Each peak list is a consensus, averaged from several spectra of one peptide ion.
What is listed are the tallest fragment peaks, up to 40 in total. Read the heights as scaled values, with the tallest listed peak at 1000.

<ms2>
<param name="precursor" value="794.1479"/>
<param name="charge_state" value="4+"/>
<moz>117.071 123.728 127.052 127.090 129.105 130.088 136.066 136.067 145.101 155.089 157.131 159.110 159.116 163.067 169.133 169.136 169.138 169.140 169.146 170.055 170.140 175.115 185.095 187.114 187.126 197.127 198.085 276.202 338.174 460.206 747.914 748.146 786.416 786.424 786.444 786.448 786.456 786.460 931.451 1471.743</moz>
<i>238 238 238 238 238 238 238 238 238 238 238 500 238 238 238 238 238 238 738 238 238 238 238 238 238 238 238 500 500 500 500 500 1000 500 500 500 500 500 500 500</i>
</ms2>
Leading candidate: SVPVEGGSTASTTEAEKAPTTEEKPSGAVVEK
Match confidence: 0.60
Peak labels: a2 (159.110) | y8 (786.444) | y14 (1471.743) | y1-H2O (129.105) | y1-NH3 (130.088) | b2 (187.114)

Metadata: Sampled organism(s): Zea mays. The peptide ions were fragmented by CID.